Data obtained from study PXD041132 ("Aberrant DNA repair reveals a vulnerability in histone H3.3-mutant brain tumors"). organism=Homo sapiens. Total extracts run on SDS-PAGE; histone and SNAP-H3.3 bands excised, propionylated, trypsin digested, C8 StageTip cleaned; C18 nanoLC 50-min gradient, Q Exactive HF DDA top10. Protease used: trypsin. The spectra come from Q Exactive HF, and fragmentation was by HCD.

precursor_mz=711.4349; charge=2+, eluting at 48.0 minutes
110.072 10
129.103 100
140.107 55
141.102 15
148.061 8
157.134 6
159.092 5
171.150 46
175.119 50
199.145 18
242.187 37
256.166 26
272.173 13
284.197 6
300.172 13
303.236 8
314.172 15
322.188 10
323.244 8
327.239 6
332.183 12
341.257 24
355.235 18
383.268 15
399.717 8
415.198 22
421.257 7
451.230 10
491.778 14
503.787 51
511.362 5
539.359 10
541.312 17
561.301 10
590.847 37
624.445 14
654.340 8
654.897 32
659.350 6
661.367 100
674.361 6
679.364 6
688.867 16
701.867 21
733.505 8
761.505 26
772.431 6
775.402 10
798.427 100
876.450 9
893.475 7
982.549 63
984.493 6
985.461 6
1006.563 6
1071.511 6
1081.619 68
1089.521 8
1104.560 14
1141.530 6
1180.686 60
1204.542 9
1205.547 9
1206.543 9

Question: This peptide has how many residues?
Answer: It has 11 residues.

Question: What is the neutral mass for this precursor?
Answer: 1420.855 Da, from (m/z − 1.00728) × 2.

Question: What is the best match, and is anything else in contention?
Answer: IKVVK[Propionyl]HPIFER [90%]

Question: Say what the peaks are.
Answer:
110.072,H immonium
171.150,internal VV-28
175.119,y1
199.145,internal VV
242.187,b2
284.197,internal VK[Propionyl]
322.188,internal K[Propionyl]H
323.244,b3-18
327.239,internal KVV
341.257,b3
383.268,internal VVK[Propionyl]
399.717,y6^2+
421.257,internal VK[Propionyl]H
451.230,y3
491.778,y7^2+
511.362,internal KVVK[Propionyl]
541.312,y8^2+
590.847,y9^2+
624.445,b5
654.897,y10^2+
661.367,y5
733.505,a6
761.505,b6
798.427,y6
982.549,y7
1081.619,y8
1180.686,y9

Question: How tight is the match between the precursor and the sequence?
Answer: Calculated m/z: 711.4350; error: -0.1 ppm.